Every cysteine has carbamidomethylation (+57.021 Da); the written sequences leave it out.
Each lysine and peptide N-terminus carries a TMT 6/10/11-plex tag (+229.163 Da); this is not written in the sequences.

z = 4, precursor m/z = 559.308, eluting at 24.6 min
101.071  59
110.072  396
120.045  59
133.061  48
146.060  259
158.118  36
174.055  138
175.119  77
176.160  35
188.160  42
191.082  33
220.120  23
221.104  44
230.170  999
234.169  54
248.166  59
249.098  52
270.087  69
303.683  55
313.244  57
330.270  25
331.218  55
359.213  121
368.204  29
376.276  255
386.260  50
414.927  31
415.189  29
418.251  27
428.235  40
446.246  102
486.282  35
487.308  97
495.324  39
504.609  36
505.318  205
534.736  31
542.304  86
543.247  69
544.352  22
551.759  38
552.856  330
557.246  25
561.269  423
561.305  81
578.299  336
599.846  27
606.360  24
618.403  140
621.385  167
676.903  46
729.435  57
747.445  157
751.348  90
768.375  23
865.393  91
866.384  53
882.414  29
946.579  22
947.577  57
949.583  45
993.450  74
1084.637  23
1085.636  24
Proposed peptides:
- ESDW[Trp->Kynurenin]NQHKELEK, probability 0.90
Modifications: oxidation to kynurenine on W4; Theoretical neutral mass: 2233.1947 Da; Intensity explained: 63%; Cleavages seen: 11 of 11; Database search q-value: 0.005; From protein: Myc box-dependent-interacting protein 1 (Bin1, O08539); Residues: 563-574; Taxon: Mus musculus; Observed mass: 2233.203 Da; Order not shown by the fragments: none
Annotated peaks:
101.071  59 (immonium Q)
110.072  396 (immonium H)
120.045  59 (unknown)
133.061  48 (unknown)
146.060  259 (unknown)
158.118  36 (unknown)
174.055  138 (unknown)
175.119  77 (unknown)
176.160  35 (unknown)
188.160  42 (unknown)
191.082  33 (unknown)
220.120  23 (unknown)
221.104  44 (unknown)
230.170  999 (whole tag)
234.169  54 (unknown)
248.166  59 (unknown)
249.098  52 (unknown)
270.087  69 (unknown)
303.683  55 (unknown)
313.244  57 (unknown)
330.270  25 (unknown)
331.218  55 (a1)
359.213  121 (b1)
368.204  29 (unknown)
376.276  255 (y1)
386.260  50 (unknown)
414.927  31 (unknown)
415.189  29 (unknown)
418.251  27 (a2)
428.235  40 (b2-H2O)
446.246  102 (b2)
486.282  35 (unknown)
487.308  97 (y2-H2O)
495.324  39 (internal-HK)
504.609  36 (unknown)
505.318  205 (y2)
534.736  31 (unknown)
542.304  86 (unknown)
543.247  69 (unknown)
544.352  22 (unknown)
551.759  38 (unknown)
552.856  330 (y5++)
557.246  25 (b7-NH3++)
561.269  423 (b3)
561.305  81 (unknown)
578.299  336 (unknown)
599.846  27 (unknown)
606.360  24 (unknown)
618.403  140 (y3)
621.385  167 (y6++)
676.903  46 (y7-NH3++)
729.435  57 (y4-H2O)
747.445  157 (y4)
751.348  90 (b4)
768.375  23 (unknown)
865.393  91 (b5)
866.384  53 (unknown)
882.414  29 (unknown)
946.579  22 (unknown)
947.577  57 (unknown)
949.583  45 (unknown)
993.450  74 (b6)
1084.637  23 (unknown)
1085.636  24 (unknown)

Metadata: This one is from Mus musculus. Conditions of this sample: strain: C57BL/6 background; material: tibialis anterior muscle; health: mixed: healthy and Duchenne muscular dystrophy models; time: 80 weeks of age; multiplexed genotypes: wild type, mdx, mdx52 (3 mice each); fraction: IEF fraction 72. The peptides come from proteins digested with trypsin. Data were collected with HCD fragmentation on Q Exactive.